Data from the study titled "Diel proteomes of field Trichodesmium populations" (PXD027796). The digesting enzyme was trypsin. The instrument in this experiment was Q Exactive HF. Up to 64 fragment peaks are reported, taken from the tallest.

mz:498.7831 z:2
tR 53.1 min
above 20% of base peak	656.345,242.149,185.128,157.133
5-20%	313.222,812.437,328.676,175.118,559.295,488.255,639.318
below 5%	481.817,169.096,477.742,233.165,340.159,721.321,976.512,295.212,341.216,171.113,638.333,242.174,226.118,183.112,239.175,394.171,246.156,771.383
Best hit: ALGVPAGNAAR [99%]
Explained intensity: 91% | Bonds covered: 7 of 10 | Order not fixed by the main ion series: A1-L2, G7-A9
Assigned peaks: 157.133 -> a2, 169.096 -> PA internal, 171.113 -> LG internal, 175.118 -> y1, 185.128 -> b2, 226.118 -> PAG internal, 242.149 -> b3, 246.156 -> y2, 313.222 -> a4, 328.676 -> y7^2, 340.159 -> PAGN internal, 341.216 -> b4, 488.255 -> y5, 559.295 -> y6, 639.318 -> y7-17, 656.345 -> y7, 812.437 -> y9